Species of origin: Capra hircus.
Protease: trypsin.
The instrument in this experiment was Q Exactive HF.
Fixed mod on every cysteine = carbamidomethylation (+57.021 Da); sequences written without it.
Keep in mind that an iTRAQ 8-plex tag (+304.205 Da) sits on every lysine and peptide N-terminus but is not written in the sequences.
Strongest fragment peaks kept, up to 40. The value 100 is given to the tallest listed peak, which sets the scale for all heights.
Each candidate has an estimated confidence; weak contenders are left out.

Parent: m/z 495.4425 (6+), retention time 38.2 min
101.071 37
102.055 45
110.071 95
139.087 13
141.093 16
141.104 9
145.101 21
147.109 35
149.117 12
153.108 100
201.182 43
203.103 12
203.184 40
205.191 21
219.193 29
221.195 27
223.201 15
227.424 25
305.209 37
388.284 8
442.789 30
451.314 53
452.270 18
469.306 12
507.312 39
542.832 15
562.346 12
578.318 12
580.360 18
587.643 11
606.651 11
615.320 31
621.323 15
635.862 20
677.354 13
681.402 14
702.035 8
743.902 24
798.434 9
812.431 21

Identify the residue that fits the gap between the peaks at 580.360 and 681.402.
Here the gap is 101.042, a match for threonine (T) with its residue mass of 101.048.

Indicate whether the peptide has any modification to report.
No reportable modification.

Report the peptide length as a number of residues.
18 residues in total.

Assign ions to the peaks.
y1 = 451.314 | y2 = 580.360 | y3 = 681.402 | b1 = 452.270 | b2(2+) = 442.789 | b3(2+) = 507.312 | b4(2+) = 542.832 | b6(2+) = 635.862 | b8(2+) = 743.902 | b9(2+) = 812.431 | b10(3+) = 587.643 | b11(3+) = 621.323 | y2-H2O = 562.346 | immonium Q = 101.071 | immonium E = 102.055 | immonium H = 110.071 | intact tag = 305.209

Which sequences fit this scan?
FKEAADSEHHTLQALTEK, 0.99